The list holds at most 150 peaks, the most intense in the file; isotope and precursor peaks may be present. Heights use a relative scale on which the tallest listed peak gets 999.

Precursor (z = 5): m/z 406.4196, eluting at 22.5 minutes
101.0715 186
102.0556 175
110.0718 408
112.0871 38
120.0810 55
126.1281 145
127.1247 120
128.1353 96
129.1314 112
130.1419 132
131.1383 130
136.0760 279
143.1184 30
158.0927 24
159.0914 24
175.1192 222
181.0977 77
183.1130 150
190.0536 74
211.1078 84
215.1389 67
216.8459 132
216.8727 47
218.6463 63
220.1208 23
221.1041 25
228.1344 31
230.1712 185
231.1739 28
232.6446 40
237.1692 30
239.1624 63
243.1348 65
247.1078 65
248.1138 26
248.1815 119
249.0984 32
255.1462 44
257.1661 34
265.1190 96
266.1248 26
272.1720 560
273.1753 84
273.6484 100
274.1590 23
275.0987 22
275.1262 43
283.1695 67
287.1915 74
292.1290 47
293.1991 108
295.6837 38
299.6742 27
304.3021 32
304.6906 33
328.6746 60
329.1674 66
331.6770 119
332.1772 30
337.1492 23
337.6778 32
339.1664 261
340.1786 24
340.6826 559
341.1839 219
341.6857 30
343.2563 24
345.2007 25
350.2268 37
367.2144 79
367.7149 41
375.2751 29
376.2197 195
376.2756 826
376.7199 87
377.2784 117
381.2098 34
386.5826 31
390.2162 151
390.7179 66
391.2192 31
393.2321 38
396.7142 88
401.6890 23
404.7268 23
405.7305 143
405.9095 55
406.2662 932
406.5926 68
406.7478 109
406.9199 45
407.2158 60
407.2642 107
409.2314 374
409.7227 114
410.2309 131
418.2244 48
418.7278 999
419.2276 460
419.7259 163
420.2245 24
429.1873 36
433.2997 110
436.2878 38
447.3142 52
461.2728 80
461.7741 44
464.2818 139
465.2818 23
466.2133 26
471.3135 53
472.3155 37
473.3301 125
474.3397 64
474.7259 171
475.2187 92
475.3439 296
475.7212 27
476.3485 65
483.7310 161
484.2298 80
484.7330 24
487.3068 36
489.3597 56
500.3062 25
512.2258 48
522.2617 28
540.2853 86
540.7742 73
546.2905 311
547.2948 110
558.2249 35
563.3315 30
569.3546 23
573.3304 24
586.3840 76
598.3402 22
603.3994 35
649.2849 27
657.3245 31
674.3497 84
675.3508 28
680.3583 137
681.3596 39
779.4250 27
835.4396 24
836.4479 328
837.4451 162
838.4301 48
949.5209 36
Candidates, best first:
#1 [TMT6plex]-PHTDVGLLEYQHHPR, 99%
Modifications: a TMT 6/10/11-plex tag on the N-terminus
Calculated monoisotopic mass: 2027.0540 Da
Mass error: +3.8 ppm
Bonds covered: 11 of 14
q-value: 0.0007
Protein match: Nuclear receptor co-repressor 2 (Ncor2, A0A0G2JU91)
Position in protein: 33-47
Species: Rattus norvegicus
Measured neutral mass: 2027.062 Da
Fragment ions: 175.1192 -> y1 +R | 272.1720 -> y2 +P | 409.2314 -> y3 +H | 546.2905 -> y4 +H | 273.6484 -> y4++ | 674.3497 -> y5 +Q | 337.6778 -> y5++ | 483.7310 -> y7++ +EY | 464.2818 -> b2 +[TMT6plex]-PH | 232.6446 -> b2++ | 283.1695 -> b3++ +T | 680.3583 -> b4 +D | 340.6826 -> b4++ | 779.4250 -> b5 +V | 390.2162 -> b5++ | 836.4479 -> b6 +G | 418.7278 -> b6++ | 158.0927 -> y1-NH3 | 255.1462 -> y2-NH3 | 391.2192 -> y3-H2O | 657.3245 -> y5-NH3 | 329.1674 -> y5-NH3++ | 474.7259 -> y7-H2O++ | 475.2187 -> y7-NH3++ | 331.6770 -> b4-H2O++ | 381.2098 -> b5-H2O++ | 409.7227 -> b6-H2O++ | 436.2878 -> a2 | 215.1389 -> int. LE-CO | 243.1348 -> int. LE | 266.1248 -> int. QH | 275.1262 -> int. HH | 292.1290 -> int. YQ | 429.1873 -> int. YQH | 101.0715 -> Q immonium | 102.0556 -> E immonium | 110.0718 -> H immonium | 112.0871 -> R-NH3 immonium | 136.0760 -> Y immonium | 230.1712 -> tag ion | 126.1281 -> tag reporter | 127.1247 -> tag reporter | 128.1353 -> tag reporter | 129.1314 -> tag reporter | 130.1419 -> tag reporter | 131.1383 -> tag reporter | 231.1739 -> tag ion M+1 | 273.1753 -> y2 M+1 | 332.1772 -> b4-H2O++ M+1 | 341.1839 -> b4++ M+1 | 341.6857 -> b4++ M+2 | 390.7179 -> b5++ M+1 | 410.2309 -> y3 M+1 | 419.2276 -> b6++ M+1 | 419.7259 -> b6++ M+2 | 420.2245 -> b6++ M+3 | 465.2818 -> b2 M+1 | 475.7212 -> y7-NH3++ M+1 | 484.2298 -> y7++ M+1 | 484.7330 -> y7++ M+2 | 547.2948 -> y4 M+1 | 675.3508 -> y5 M+1 | 681.3596 -> b4 M+1 | 837.4451 -> b6 M+1

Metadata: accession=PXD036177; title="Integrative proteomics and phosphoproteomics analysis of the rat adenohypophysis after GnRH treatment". Derived from Rattus norvegicus. The sample: material: adenohypophysis; multiplexed conditions: negative control and GnRH (gonadorelin) treated. The sample was digested using trypsin. The mass spectrometer used was Q Exactive HF, with HCD as the fragmentation method.